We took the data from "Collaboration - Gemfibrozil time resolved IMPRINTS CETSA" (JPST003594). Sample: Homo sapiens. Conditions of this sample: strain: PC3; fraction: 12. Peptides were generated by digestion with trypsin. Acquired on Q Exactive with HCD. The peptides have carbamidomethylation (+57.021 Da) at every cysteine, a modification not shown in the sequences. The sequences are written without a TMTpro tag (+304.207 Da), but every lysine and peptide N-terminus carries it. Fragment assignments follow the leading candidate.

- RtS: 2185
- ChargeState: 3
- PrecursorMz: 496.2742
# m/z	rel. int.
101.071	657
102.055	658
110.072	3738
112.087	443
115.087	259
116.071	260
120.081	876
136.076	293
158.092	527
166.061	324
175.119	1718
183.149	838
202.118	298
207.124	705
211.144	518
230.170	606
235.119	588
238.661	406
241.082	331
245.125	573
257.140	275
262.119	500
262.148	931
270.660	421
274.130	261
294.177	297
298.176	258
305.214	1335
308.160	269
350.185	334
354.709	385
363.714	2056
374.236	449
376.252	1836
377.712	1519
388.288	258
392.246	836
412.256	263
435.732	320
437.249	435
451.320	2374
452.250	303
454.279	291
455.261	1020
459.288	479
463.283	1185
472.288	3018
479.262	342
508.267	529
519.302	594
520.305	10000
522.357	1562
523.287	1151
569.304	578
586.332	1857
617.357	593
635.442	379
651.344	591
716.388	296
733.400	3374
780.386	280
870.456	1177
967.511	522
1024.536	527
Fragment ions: y1 (175.119); y2 (262.148); y4 (472.288); y5 (586.332); y6 (733.400); y7 (870.456); y7 2+ (435.732); y8 (967.511); y9 (1024.536); b1 (392.246); b2 (463.283); b3 (520.305); b4 (617.357); b5 2+ (377.712); b7 2+ (508.267); y1-NH3 (158.092); y2-NH3 (245.125); y4-H2O (454.279); y4-NH3 (455.261); y5-NH3 (569.304); int(PL-CO) (183.149); int(PH-CO) (207.124); int(PL) (211.144); int(PH) (235.119); int(FN) (262.119); int(PLS) (298.176); imm H (110.072); imm R-NH3 (112.087); imm F (120.081); cleaved tag (305.214)
Top candidate: SAGPHFNPLSR (0.99)
Precursor mass error: -0.4 ppm
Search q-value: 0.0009
From protein: Superoxide dismutase [Cu-Zn] (SOD1, P00441)
Species: Homo sapiens
Observed mass: 1485.801 Da